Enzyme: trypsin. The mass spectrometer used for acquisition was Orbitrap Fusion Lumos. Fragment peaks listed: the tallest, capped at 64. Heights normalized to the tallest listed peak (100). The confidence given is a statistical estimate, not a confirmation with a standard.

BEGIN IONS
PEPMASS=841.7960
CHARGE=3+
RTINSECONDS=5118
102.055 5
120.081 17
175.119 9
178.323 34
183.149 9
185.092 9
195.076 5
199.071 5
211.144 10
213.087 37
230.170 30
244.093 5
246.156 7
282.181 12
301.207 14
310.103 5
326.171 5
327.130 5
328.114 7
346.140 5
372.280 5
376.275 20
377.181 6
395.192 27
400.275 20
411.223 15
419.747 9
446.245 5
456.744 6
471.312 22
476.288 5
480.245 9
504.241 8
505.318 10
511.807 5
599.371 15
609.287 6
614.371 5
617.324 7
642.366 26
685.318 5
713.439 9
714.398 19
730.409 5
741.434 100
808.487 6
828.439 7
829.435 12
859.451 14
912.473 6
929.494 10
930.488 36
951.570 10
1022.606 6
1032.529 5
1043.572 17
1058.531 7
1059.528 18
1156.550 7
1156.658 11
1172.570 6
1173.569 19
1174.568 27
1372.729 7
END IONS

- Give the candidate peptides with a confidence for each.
  (+229.16)-ESPVVPLAESELLAEILEEAR
ID confidence: confident, 99%

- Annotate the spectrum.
  741.434 [b5] | 930.488 [y8] | 230.170 [whole tag] | 642.366 [b4] | 1043.572 [y9] | 411.223 [PLAE internal] | 859.451 [y7] | 282.181 [PLA internal] | 1156.658 [y10] | 951.570 [b7] | 175.119 [y1] | 713.439 [a5] | 504.241 [y4] | 246.156 [y2] | 617.324 [y5] | 1372.729 [y12] | 1022.606 [b8] | 456.744 [y8-H2O++] | 912.473 [y8-H2O] | 102.055 [imm E] | 730.409 [y6] | 614.371 [a4] | 446.245 [b2]

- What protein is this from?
  Trans-1,2-dihydrobenzene-1,2-diol dehydrogenase (Dhdh, Q9DBB8), residues 301 to 321.